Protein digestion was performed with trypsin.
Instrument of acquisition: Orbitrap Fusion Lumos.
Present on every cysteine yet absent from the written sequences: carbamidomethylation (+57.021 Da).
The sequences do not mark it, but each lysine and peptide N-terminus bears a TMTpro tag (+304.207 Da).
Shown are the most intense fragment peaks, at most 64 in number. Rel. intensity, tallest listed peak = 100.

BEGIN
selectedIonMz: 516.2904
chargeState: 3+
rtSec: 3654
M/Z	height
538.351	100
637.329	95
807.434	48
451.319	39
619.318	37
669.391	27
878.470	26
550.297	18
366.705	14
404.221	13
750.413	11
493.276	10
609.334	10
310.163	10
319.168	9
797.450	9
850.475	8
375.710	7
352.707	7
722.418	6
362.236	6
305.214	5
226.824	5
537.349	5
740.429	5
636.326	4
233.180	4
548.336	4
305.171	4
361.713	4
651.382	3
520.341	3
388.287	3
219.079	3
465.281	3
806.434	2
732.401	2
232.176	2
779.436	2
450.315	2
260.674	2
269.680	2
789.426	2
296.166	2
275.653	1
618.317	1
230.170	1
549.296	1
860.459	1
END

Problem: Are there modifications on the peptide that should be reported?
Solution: No modifications to list.

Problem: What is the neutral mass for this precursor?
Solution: 1545.849 Da, where the mass equals 3 times (m/z − 1.00728).

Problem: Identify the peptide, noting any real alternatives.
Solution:
1. GMGSLGAMSK [near certain, 99%]

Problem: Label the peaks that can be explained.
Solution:
538.351 → y2+
637.329 → b4+
807.434 → b6+
451.319 → y1+
619.318 → b4-H2O+
669.391 → y3+
878.470 → b7+
550.297 → b3+
750.413 → b5+
493.276 → b2+
609.334 → a4+
797.450 → y5+
850.475 → a7+
722.418 → y4-H2O+
362.236 → b1+
305.214 → cleaved tag
740.429 → y4+
361.713 → y4-H2O++
651.382 → y3-H2O+
520.341 → y2-H2O+
219.079 → MS internal
465.281 → a2+
732.401 → b5-H2O+
779.436 → y5-H2O+
260.674 → y2-H2O++
269.680 → y2++
789.426 → b6-H2O+
860.459 → b7-H2O+

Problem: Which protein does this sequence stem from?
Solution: Inosine-5'-monophosphate dehydrogenase (guaB, Q6MLD1), residues 385 to 394.